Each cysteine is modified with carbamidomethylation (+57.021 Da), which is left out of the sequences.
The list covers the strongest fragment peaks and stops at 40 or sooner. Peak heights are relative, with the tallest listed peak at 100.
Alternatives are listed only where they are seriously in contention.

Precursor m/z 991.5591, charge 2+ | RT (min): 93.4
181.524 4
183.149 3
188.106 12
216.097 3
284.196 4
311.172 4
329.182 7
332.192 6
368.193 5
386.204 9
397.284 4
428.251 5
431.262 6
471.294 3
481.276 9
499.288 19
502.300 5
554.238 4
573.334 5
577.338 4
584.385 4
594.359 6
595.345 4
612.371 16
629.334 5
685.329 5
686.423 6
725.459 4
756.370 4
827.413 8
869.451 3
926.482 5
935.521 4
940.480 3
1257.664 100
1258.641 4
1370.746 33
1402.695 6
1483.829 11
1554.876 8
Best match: LSQVAIIPNCSILAAVGQK [99%]
PTMs: only the fixed ones; Mass error: +0.3 ppm; Share of listed intensity explained: 79%; Bonds covered: 10 of 18; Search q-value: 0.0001; Precursor neutral mass: 1981.104 Da; Stretches of unproven order: L1-Q3, P8-I12, G17-K19
Interpreted peaks:
181.524 4 unknown
183.149 3 unknown
188.106 12 unknown
216.097 3 int SQ
284.196 4 int VAI
311.172 4 b3-18
329.182 7 b3
332.192 6 y3
368.193 5 unknown
386.204 9 int SQVA
397.284 4 int VAII
428.251 5 b4
431.262 6 y4
471.294 3 a5
481.276 9 b5-18
499.288 19 b5
502.300 5 y5
554.238 4 unknown
573.334 5 y6
577.338 4 unknown
584.385 4 unknown
594.359 6 b6-18
595.345 4 b6-17
612.371 16 b6
629.334 5 y12^2+
685.329 5 unknown
686.423 6 y7
725.459 4 b7
756.370 4 unknown
827.413 8 unknown
869.451 3 unknown
926.482 5 unknown
935.521 4 unknown
940.480 3 unknown
1257.664 100 y12
1258.641 4 unknown
1370.746 33 y13
1402.695 6 unknown
1483.829 11 y14
1554.876 8 y15

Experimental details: This one is from Lathyrus oleraceus. Sample conditions: material: chloroplast membrane fraction; extract: sucrose gradient membrane fraction, in-gel tryptic digest. Peptides were produced with trypsin as the protease. Spectra were acquired on Orbitrap Eclipse.